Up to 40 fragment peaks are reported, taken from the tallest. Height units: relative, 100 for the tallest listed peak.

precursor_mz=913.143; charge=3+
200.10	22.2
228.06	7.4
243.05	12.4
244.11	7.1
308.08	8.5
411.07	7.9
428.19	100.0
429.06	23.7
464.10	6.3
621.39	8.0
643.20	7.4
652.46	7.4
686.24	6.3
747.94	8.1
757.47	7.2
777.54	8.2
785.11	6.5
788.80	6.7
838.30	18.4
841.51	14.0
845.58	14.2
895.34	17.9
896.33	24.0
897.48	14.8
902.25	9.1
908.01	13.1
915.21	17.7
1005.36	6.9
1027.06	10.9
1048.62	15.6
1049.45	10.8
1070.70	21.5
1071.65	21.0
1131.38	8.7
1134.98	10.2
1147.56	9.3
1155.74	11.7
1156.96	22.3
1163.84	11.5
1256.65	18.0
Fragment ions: 200.10 = a2, 228.06 = b2, 411.07 = y4-NH3, 428.19 = y4, 429.06 = y4 iso1, 757.47 = y7, 788.80 = b14++, 845.58 = b15++, 1027.06 = y19++, 1048.62 = y10, 1070.70 = y20++, 1134.98 = y21++, 1155.74 = b21++
Putative peptide: NINQQSGAHVELQRNPPPITDPGVR, probability 0.90
Modifications: none
Monoisotopic mass: 2736.4056 Da
Cleavages seen: 8 of 24
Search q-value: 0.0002
Protein match: Far upstream element-binding protein 3 (fubp3.L, A0A8J1LFS0)
Location: 380-404
Taxon: Xenopus laevis
Stretches of unproven order: N1-I2, N3-Q4, G7-R14, I19-D21, P22-R25

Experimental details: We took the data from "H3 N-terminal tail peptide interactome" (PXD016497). Material from Xenopus laevis was analysed. Sample conditions: material: egg extract; extract: biotinylated H3.3 N-terminal tail peptide pull-down, streptavidin beads. The protein sample was treated with trypsin for digestion. Fragmentation: HCD; instrument: Orbitrap Fusion. Fragment m/z values are accurate only to about 0.5.